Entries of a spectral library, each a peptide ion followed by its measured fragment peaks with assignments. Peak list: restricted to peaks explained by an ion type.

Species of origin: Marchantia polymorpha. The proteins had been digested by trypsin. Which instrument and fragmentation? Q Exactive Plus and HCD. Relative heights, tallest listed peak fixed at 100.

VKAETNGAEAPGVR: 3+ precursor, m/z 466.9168
101.071 6 GA-CO internal
102.055 32 imm E
129.066 8 GA internal
129.102 43 GV-CO internal
141.102 5 b3-H2O^2+
155.081 10 PG internal
157.097 5 GV internal
158.092 6 y1-NH3
169.097 10 AP internal
173.092 7 AE-CO internal
175.119 31 y1
201.086 12 AE internal
214.634 54 y4^2+
228.170 4 b2
250.152 6 y5^2+
254.150 87 PGV internal
331.208 31 y3
350.686 5 b7^2+
411.236 14 y4-NH3
428.261 100 y4
499.298 42 y5
610.333 9 y6-H2O
628.341 48 y6
699.379 6 y7
700.362 14 b7
754.366 5 b8-NH3
756.395 4 y8
771.403 7 b8
883.411 4 b9-NH3
900.439 8 b9
ID confidence: 0.98

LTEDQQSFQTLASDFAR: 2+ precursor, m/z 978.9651
101.071 8 imm Q
120.080 7 imm F
175.118 23 y1
187.144 14 a2
197.128 22 b2-H2O
215.139 20 b2
231.097 8 TE internal
244.092 11 DQ internal
246.155 18 y2
257.125 7 QQ internal
326.171 16 b3-H2O
346.125 10 TED internal
355.124 12 EDQ-H2O internal
372.149 8 DQQ internal
373.131 7 EDQ internal
393.223 29 y3
459.208 14 b4
474.181 9 TEDQ internal
508.251 15 y4
569.251 9 b5-H2O
587.267 15 b5
595.283 56 y5
666.319 78 y6
697.308 8 b6-H2O
715.322 14 b6
740.860 9 y13-H2O^2+
779.403 43 y7
784.344 7 b7-H2O
880.450 68 y8
931.414 6 b8-H2O
949.428 7 b8
990.503 7 y9-H2O
991.483 8 y9-NH3
1008.508 57 y9
1155.576 56 y10
1224.599 8 y11-H2O
1242.608 100 y11
1352.664 6 y12-H2O
1353.642 13 y12-NH3
1370.665 44 y12
1498.730 11 y13
1613.755 12 y14
ID confidence: 0.99

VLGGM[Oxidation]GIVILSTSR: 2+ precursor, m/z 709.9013
175.118 40 y1
185.164 60 a2
213.159 27 b2
228.134 31 LGG internal
262.084 11 GGM[Oxidation] internal
450.229 31 y4
531.253 14 b6
563.313 38 y5
644.339 10 b7
660.361 13 y13^2+
775.465 100 y7
888.543 13 y8
945.570 44 y9
1206.649 46 y12
ID confidence: 0.90

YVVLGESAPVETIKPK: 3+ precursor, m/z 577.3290
102.055 6 imm E
129.102 19 y1-H2O
136.075 80 imm Y
147.113 5 y1
159.076 5 SA internal
169.133 12 PV-CO internal
171.113 6 LG internal
185.164 35 VL-CO internal
187.071 10 GE internal
197.129 6 PV internal
199.143 5 VV internal
213.159 17 VL internal
226.154 4 y2-H2O
235.144 100 a2
244.165 24 y2
256.092 10 GES-H2O internal
263.138 71 b2
270.180 4 VLG internal
274.102 9 GES internal
300.155 7 LGE internal
326.170 11 PVE internal
345.140 5 GESA internal
362.206 20 b3
372.260 11 y3
399.223 4 VLGE internal
427.217 5 PVET internal
447.275 5 y8-H2O^2+
456.280 35 y8^2+
485.342 3 y4
491.799 5 y9^2+
535.315 5 y10^2+
540.299 7 PVETI internal
586.389 9 y5
599.836 3 y11^2+
619.340 4 y12-H2O^2+
628.347 17 y12^2+
684.889 13 y13^2+
715.433 19 y6
734.424 11 y14^2+
814.503 7 y7
911.555 63 y8
982.598 8 y9
1069.628 13 y10
1255.688 17 y12
ID confidence: 0.99

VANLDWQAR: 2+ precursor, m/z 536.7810
101.071 16 imm Q
143.118 93 a2
171.112 65 b2
175.119 54 y1
246.156 21 y2
285.155 41 b3
299.171 18 ANL internal
374.214 22 y3
560.293 80 y4
675.318 100 y5
788.403 43 y6
885.425 15 y7-NH3
902.446 87 y7
956.462 16 y8-NH3
973.477 34 y8
ID confidence: 0.99